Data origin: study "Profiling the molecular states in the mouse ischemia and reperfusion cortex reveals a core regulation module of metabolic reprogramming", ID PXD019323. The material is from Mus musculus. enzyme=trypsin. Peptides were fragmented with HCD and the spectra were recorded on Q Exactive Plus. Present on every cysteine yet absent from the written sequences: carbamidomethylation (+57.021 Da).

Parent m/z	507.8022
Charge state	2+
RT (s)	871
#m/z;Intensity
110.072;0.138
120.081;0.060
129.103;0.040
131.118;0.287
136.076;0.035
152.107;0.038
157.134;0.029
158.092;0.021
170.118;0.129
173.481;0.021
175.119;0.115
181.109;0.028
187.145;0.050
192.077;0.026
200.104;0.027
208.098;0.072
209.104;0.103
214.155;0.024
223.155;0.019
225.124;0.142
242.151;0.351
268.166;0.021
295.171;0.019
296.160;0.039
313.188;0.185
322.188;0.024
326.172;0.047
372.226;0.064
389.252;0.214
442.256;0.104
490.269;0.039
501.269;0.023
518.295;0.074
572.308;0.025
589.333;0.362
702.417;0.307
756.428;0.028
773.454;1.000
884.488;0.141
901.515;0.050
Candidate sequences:
* LQAIAEK(hib)R (90%)
Molecular formula: C44H79N13O14 | Calculated mass: 1013.5869 Da | Error: +2.9 ppm | Share of listed intensity explained: 73% | Neutral mass: 1013.590 Da
Assigned peaks: {"y(1)-NH3": 158.092, "y(1)": 175.119, "internal QA": 200.104, "a(2)": 214.155, "b(2)-NH3": 225.124, "b(2)": 242.151, "y(4)²⁺": 295.171, "b(3)-NH3": 296.160, "b(3)": 313.188, "y(2)-NH3": 372.226, "y(2)": 389.252, "y(7)-H2O²⁺": 442.256, "y(3)-NH3": 501.269, "y(3)": 518.295, "y(4)-NH3": 572.308, "y(4)": 589.333, "y(5)": 702.417, "y(6)-NH3": 756.428, "y(6)": 773.454, "y(7)-NH3": 884.488, "y(7)": 901.515}